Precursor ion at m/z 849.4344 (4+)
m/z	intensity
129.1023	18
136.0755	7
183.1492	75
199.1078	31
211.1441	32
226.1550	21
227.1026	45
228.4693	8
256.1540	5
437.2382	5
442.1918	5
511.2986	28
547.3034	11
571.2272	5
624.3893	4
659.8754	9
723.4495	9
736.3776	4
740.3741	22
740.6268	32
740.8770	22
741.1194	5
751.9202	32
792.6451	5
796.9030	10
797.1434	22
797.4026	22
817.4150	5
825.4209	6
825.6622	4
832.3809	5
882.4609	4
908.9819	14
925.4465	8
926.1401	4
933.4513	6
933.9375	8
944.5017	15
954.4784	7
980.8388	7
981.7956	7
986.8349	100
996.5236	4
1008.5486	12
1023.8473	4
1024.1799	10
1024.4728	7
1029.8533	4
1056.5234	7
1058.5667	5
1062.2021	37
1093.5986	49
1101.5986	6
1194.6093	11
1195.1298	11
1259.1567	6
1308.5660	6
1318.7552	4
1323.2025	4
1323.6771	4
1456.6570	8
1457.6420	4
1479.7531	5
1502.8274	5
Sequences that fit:
1. PLPEPSEQEGESVKAGQEPSPKPGTDVIPAAPR (prob. 0.99)
Calculated monoisotopic mass: 3393.7052 Da; Matched intensity: 67%; Backbone bonds with an ion: 17 of 32; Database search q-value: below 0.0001; Measured neutral mass: 3393.708 Da; Residues whose order the peaks leave open: P1-L2, S6-E7, G10-E11, S12-V13, G16-E18, P19-S20, P21-K22, P23-D26, P29-R33
Fragment matches:
183.15,a2+
199.11,internal PE-CO
211.14,b2+
226.16,internal PK
227.10,internal PE
256.15,y5++
437.24,b4+
442.19,internal PSEQ
511.30,y5+
547.30,y11++
624.39,y6+
659.88,y13++
723.45,y7+
751.92,y15++
796.90,y31++++
882.46,y26+++
908.98,y18++
944.50,y19++
954.48,y28+++
986.83,y29+++
1008.55,y20++
1029.85,y30+++
1062.20,y31+++
1093.60,y11+
1101.60,y22++
1194.61,y24++
1259.16,y25++
1318.76,y13+
1323.20,y26++
1479.75,y29++
1502.83,y15+

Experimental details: Taxon: Homo sapiens. Sample details: strain: HEK-293T; material: nuclear extract; extract: mNeonGreen-Trap immunoprecipitation. The digestion used trypsin. How were the spectra acquired? On Orbitrap Exploris 480, using HCD.